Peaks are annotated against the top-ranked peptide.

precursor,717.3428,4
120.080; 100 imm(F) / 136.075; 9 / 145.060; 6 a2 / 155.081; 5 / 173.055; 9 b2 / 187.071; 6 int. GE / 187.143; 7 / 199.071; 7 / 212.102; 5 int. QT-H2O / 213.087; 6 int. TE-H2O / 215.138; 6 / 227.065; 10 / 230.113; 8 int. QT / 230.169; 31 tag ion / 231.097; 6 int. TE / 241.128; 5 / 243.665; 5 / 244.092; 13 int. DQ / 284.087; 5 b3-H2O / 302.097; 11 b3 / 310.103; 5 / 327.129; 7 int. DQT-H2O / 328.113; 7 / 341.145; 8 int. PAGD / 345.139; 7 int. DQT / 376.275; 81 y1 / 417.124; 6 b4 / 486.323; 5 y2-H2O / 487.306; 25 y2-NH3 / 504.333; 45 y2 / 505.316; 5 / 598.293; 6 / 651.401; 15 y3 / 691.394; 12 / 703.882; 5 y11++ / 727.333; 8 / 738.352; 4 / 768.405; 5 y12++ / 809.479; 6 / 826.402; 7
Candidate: DGEDQTQDTELVETRPAGDGTFQK[TMT6plex]
Confidence: 90%
Runners-up: none
Chemical formula: C116[13C]4H189N32[15N]O48; Bond coverage: 8 of 23; Observed mass: 2865.342 Da; Residues whose order the peaks leave open: D1-G2, Q5-V12, T14-T21

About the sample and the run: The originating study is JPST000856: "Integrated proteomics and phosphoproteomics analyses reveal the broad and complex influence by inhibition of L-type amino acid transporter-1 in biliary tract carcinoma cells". Source organism: Homo sapiens. Experimental condition: strain: KKU-100; material: biliary tract cancer cells; extract: whole proteome. The sample was digested using trypsin. MS used: Q Exactive.